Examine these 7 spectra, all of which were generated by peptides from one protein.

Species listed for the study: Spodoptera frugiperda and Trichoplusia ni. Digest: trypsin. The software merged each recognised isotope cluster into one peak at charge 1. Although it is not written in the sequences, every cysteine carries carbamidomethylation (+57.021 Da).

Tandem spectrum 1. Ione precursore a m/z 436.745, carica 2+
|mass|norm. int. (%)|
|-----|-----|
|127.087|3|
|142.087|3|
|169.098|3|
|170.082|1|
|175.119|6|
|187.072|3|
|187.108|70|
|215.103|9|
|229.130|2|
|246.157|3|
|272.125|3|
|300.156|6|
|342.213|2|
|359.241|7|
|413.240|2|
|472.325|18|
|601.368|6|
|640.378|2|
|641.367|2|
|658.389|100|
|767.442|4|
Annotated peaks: y1 (175.119) | int(GE) (187.072) | a2 (187.108) | b2 (215.103) | y2-17 (229.130) | y2 (246.157) | b3 (272.125) | int(GEL) (300.156) | y3-17 (342.213) | y3 (359.241) | int(GELL) (413.240) | y4 (472.325) | y5 (601.368) | y6-18 (640.378) | y6-17 (641.367) | y6 (658.389)
Top hit: DVGELLAR (99%)

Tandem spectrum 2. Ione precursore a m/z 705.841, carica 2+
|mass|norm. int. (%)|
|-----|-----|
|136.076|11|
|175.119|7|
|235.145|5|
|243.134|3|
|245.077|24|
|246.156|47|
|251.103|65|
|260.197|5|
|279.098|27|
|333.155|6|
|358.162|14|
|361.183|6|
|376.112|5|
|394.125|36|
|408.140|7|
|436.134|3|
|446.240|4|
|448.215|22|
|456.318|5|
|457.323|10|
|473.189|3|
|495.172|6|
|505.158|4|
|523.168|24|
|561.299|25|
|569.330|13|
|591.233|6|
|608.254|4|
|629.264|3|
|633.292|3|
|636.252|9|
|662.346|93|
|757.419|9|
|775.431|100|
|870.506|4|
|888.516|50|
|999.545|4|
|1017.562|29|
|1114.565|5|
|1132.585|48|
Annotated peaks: immonium Y (136.076) | y1 (175.119) | int(EL) (243.134) | int(DE) (245.077) | y2 (246.156) | a2 (251.103) | b2 (279.098) | int(DEL) (358.162) | y3 (361.183) | b3-18 (376.112) | b3 (394.125) | int(YDE) (408.140) | y4 (448.215) | a4 (495.172) | b4-18 (505.158) | b4 (523.168) | y5 (561.299) | a5 (608.254) | b5 (636.252) | y6 (662.346) | y7-18 (757.419) | y7 (775.431) | y8-18 (870.506) | y8 (888.516) | y9-18 (999.545) | y9 (1017.562) | y10-18 (1114.565) | y10 (1132.585)
Top hit: DYDELLTLSDAR (99%)

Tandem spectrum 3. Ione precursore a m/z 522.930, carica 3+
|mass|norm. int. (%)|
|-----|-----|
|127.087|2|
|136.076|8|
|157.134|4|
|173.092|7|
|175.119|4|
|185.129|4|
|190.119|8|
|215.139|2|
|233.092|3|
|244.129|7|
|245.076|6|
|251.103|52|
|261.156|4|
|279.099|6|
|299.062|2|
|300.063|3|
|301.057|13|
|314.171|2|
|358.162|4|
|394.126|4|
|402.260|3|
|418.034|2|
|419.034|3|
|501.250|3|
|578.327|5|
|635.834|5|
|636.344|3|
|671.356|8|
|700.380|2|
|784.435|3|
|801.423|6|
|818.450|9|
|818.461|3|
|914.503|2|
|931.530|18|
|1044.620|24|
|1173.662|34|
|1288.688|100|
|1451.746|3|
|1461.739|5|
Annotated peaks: immonium Y (136.076) | y1 (175.119) | int(LT) (215.139) | int(DE) (245.076) | a2 (251.103) | b2 (279.099) | int(DEL) (358.162) | b3 (394.126) | y3 (402.260) | y10-18(2+) (578.327) | y6-17 (700.380) | y7-17 (801.423) | y7 (818.450) | y8-17 (914.503) | y8 (931.530) | y9 (1044.620) | y10 (1173.662) | y11 (1288.688) | y12 (1451.746)
Top hit: DYDELLTLSDARR (99%)

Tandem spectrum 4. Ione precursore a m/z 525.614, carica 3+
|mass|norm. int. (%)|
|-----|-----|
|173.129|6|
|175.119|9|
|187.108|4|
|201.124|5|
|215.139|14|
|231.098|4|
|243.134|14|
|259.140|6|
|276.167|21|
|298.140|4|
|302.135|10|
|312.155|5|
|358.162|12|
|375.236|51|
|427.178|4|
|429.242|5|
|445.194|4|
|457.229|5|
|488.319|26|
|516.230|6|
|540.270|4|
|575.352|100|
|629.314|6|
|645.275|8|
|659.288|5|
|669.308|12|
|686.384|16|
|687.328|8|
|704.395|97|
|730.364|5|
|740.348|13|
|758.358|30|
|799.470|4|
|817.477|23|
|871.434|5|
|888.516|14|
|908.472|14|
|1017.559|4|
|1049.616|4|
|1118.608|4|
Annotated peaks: int(VT-28) (173.129) | y1 (175.119) | int(VT) (201.124) | a2 (215.139) | int(TE) (231.098) | b2 (243.134) | y2-17 (259.140) | y2 (276.167) | int(TEA) (302.135) | b3 (358.162) | y3 (375.236) | int(EDVT) (445.194) | b4 (457.229) | y4 (488.319) | b5-18 (540.270) | y5 (575.352) | b6-18 (669.308) | y6-18 (686.384) | y6 (704.395) | a7 (730.364) | b7-18 (740.348) | b7 (758.358) | y7-18 (799.470) | y7 (817.477) | b8 (871.434) | y8 (888.516) | y9 (1017.559) | y10 (1118.608)
Top hit: LEDVTEALESLVTR (99%)

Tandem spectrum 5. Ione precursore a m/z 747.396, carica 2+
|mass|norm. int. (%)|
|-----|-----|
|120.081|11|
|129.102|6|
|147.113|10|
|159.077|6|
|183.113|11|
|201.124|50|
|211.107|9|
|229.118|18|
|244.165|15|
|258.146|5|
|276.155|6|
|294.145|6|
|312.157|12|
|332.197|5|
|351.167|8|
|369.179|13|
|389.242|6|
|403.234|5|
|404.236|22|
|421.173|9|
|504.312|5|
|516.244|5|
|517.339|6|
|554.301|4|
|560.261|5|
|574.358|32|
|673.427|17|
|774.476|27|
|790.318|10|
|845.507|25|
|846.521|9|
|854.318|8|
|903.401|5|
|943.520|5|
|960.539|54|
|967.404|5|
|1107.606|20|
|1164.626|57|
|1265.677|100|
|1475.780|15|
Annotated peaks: immonium F (120.081) | y1-18 (129.102) | y1 (147.113) | int(TG) (159.077) | a2 (201.124) | b2-18 (211.107) | b2 (229.118) | y2-18 (258.146) | y2 (276.155) | b3-18 (312.157) | b4-18 (369.179) | y3 (389.242) | int(TGFD) (421.173) | b5-18 (516.244) | y4 (517.339) | y10(2+) (554.301) | y5 (574.358) | y6 (673.427) | y7 (774.476) | y8 (845.507) | y9-17 (943.520) | y9 (960.539) | y10 (1107.606) | y11 (1164.626) | y12 (1265.677)
Top hit: EVTGFDATVGKLEK (99%)

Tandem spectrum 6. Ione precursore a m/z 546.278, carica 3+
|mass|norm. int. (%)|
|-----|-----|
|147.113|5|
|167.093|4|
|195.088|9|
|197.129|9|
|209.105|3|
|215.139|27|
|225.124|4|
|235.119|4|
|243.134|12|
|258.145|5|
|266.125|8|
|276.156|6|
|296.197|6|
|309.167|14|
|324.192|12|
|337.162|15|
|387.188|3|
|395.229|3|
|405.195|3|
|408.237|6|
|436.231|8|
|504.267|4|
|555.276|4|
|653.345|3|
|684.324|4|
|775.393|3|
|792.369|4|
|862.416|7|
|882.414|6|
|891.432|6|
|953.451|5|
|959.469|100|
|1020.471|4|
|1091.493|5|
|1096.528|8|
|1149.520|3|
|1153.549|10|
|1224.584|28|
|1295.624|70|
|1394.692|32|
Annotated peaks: y1 (147.113) | int(GH-28) (167.093) | int(GH) (195.088) | a2 (215.139) | b2-18 (225.124) | int(HP) (235.119) | b2 (243.134) | y2-18 (258.145) | int(AGH) (266.125) | y2 (276.156) | b3-18 (324.192) | int(AAGH) (337.162) | y3-18 (387.188) | b4-18 (395.229) | y3 (405.195) | y4 (504.267) | int(PSAAEV) (555.276) | y8 (862.416) | y9 (959.469) | y10 (1096.528) | y11 (1153.549) | y12 (1224.584) | y13 (1295.624) | y14 (1394.692)
Top hit: ELVAAGHPSAAEVEEK (99%)

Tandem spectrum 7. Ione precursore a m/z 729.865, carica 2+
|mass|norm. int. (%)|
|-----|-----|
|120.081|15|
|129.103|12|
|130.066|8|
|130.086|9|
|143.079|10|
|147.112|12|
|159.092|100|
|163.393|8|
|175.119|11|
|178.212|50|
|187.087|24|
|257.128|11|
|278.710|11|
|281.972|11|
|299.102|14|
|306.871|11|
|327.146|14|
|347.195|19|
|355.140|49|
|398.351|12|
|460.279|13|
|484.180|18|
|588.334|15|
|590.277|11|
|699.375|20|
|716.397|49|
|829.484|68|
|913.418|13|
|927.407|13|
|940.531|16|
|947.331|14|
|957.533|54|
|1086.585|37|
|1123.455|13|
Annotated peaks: y1-18 (129.103) | y1-17 (130.086) | y1 (147.112) | immonium W (159.092) | int(QQ) (257.128) | y3 (347.195) | b3-18 (355.140) | y4 (460.279) | b4-18 (484.180) | y5 (588.334) | y6-17 (699.375) | y6 (716.397) | y7 (829.484) | y8 (957.533) | y9 (1086.585)
Top hit: EGWEQLQQLAEK (99%)

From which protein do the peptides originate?
Spectrin beta chain, non-erythrocytic 1 isoform X1 (LOC113507246, A0A7E5WZP3, Trichoplusia ni).